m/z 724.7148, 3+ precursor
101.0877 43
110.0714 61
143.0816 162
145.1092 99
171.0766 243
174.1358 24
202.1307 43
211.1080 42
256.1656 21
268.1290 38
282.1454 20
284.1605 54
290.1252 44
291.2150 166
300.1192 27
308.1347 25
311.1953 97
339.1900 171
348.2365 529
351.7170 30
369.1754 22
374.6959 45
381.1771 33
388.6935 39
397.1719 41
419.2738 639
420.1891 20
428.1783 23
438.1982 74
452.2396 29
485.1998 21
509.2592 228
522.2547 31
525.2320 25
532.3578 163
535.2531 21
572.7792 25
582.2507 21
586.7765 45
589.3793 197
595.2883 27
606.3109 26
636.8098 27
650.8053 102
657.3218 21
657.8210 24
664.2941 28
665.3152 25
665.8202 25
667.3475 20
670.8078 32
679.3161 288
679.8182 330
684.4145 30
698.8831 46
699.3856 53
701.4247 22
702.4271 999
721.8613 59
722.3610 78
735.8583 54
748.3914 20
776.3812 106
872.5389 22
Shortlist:
1. (+144.10)-GHP(+15.99)GPP(+15.99)GPP(+15.99)GEQGLP(+15.99)GLAGK(+144.10)	70%
2. other	30%
Neutral mass: 2171.123 Da
Ions assigned: immonium H (110.0714) | internal P(+15.99)G-CO (143.0816) | whole tag (145.1092) | internal P(+15.99)G (171.0766) | a1+ (174.1358) | b1+ (202.1307) | internal PP(+15.99) (211.1080) | internal P(+15.99)GP (268.1290) | internal GLP(+15.99) (284.1605) | y1+ (291.2150) | internal P(+15.99)GE (300.1192) | internal HP(+15.99)G (308.1347) | a2+ (311.1953) | b2+ (339.1900) | y2+ (348.2365) | y6++ (351.7170) | internal P(+15.99)GPP(+15.99) (381.1771) | b7++ (388.6935) | internal PP(+15.99)GE (397.1719) | y3+ (419.2738) | internal P(+15.99)GEQ (428.1783) | internal P(+15.99)GPP(+15.99)G (438.1982) | b3+ (452.2396) | internal P(+15.99)GEQG (485.1998) | b4+ (509.2592) | b10++ (522.2547) | internal PP(+15.99)GEQ (525.2320) | y4+ (532.3578) | internal P(+15.99)GPP(+15.99)GP (535.2531) | internal PP(+15.99)GEQG (582.2507) | b11++ (586.7765) | y5+ (589.3793) | b5+ (606.3109) | b12++ (650.8053) | b13-NH3++ (670.8078) | b13++ (679.3161) | b13++ M+1 (679.8182) | y13++ (698.8831) | y13++ M+1 (699.3856) | y6+ (702.4271) | b14++ (735.8583) | a7+ (748.3914) | b7+ (776.3812) | y8+ (872.5389)

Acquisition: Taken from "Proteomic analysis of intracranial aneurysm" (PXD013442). The sample under study is from Homo sapiens. Sample conditions: material: brain vessel tissue; groups in itraq mix: control and three intracranial aneurysm subgroups (pooled). Digested with trypsin. Fragmentation was carried out by HCD, with LTQ Orbitrap as the instrument.